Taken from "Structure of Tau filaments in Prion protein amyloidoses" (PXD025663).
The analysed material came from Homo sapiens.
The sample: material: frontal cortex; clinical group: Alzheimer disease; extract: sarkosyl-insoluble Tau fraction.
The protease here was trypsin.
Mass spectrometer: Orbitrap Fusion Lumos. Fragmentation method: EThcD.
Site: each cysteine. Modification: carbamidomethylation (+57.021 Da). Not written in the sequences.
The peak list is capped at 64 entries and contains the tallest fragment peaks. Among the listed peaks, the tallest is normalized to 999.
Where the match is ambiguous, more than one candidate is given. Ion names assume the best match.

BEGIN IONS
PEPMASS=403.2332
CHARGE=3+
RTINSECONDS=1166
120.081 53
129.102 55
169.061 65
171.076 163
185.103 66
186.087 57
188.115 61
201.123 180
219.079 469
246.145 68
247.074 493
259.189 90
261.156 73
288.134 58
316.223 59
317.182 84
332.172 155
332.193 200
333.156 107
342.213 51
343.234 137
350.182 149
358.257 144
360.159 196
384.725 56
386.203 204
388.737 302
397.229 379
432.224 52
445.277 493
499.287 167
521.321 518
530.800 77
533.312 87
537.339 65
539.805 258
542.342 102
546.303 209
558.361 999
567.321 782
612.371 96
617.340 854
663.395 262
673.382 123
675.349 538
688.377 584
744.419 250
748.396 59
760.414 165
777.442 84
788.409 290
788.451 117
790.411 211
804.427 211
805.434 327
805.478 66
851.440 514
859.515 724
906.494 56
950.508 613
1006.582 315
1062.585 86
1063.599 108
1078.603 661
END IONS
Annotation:
ion	m/z
y4+	537.34
y7++ +PAA	388.74
z2+ +KK	259.19
z3+ +V	358.26
z4+ +Y	521.32
z6+ +AA	663.40
z8+ +VP	859.52
z9+ +F	1006.58
z10+ +G	1063.60
b2+ +QG	186.09
b3+ +F	333.16
b4+ +V	432.22
c3+ +QGF	350.18
c5+ +VP	546.30
c6+ +A	617.34
c7+ +A	688.38
c8+ +Y	851.44
c9+ +V	950.51
c10+ +K	1078.60
c10++	539.81
y1-H2O+	129.10
b2-NH3+	169.06
p-H2O+++	397.23
Imm-F	120.08
First choice: QGFVPAAYVKK - 99%
Theoretical neutral mass: 1206.6761 Da | Error: +1.4 ppm | Explained intensity: 47% | Backbone bonds with an ion: 10 of 10 | Protein match: Spectrin alpha chain, non-erythrocytic 1 (SPTAN1, Q13813) | Residues whose order the peaks leave open: none